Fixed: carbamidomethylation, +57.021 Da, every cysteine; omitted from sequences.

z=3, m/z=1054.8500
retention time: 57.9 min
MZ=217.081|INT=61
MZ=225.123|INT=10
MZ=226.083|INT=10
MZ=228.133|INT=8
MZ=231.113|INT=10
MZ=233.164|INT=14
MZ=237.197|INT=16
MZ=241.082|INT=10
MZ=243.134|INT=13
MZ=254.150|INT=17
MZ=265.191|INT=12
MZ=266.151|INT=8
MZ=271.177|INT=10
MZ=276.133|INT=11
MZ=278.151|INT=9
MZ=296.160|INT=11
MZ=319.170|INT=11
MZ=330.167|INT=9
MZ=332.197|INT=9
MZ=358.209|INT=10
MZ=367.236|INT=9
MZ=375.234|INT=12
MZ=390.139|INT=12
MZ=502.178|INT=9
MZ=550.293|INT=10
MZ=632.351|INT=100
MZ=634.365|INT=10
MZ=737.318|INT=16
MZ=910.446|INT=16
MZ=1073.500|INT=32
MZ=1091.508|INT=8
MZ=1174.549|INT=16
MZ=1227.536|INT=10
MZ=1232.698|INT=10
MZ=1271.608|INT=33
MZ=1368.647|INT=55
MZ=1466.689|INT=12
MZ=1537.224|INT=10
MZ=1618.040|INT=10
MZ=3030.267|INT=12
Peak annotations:
375.234	y3
632.351	y5
910.446	y7
1073.500	y8
1174.549	y9
1271.608	y10
1368.647	y11
217.081	b2
330.167	b3
271.177	y2-17
358.209	y3-17
225.123	int EL-18
243.134	int EL
278.151	int PPT-18
296.160	int PPT
332.197	int ALF
737.318	int PPTYYD
Sequence: SELSGNMEELILALFM[Oxidation]PPTYYDAWSLR - 0.50; or SELSGNM[Oxidation]EELILALFMPPTYYDAWSLR - 0.40
Same sequence; the site is what is uncertain.
Protein: Annexin A7 (ANXA7, P20073) | Protein positions: 241-267

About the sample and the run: Sample species: Homo sapiens. Conditions of this sample: material: urinary exosomes. Proteolytic enzyme: trypsin. Precursor fragmentation: HCD.